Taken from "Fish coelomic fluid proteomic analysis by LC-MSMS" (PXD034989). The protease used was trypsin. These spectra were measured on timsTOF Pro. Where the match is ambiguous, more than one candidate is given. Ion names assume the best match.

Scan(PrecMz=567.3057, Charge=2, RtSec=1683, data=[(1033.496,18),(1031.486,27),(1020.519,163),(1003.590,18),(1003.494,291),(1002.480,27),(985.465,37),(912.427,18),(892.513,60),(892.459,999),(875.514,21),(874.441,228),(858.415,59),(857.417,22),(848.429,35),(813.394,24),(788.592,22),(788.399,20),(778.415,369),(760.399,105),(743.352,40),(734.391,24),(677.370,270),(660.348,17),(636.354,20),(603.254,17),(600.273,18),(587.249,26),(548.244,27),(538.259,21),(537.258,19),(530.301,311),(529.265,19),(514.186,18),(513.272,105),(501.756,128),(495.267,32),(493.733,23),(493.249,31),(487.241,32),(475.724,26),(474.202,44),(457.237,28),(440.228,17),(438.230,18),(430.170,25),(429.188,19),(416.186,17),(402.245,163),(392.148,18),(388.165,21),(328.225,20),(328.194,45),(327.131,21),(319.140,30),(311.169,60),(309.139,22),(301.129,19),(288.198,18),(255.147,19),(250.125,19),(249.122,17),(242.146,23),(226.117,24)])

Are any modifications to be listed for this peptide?
None to report.

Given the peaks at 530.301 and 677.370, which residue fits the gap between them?
Taking the difference yields 147.069, in agreement with phenylalanine (F), residue mass 147.068.

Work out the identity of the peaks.
mz,ion
242.146,b2
249.122,internal TF
288.198,y2
328.194,a3
402.245,y4
457.237,b4
501.756,y9-H2O^2+
513.272,y5-NH3
530.301,y5
660.348,y6-NH3
677.370,y6
760.399,y7-H2O
778.415,y7
874.441,y8-H2O
892.459,y8
1003.494,y9-NH3
1020.519,y9

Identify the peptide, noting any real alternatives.
* IQNTFQGGIR (confident, 99%)

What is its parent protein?
Complement C4B (Chido/Rodgers blood group) (c4b, A0A8D0CMF4, Sander lucioperca), residues 1565 to 1574.

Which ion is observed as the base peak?
Ion y8 is the peak at m/z 892.459: the last 8 residues (NTFQGGIR), charge 1+.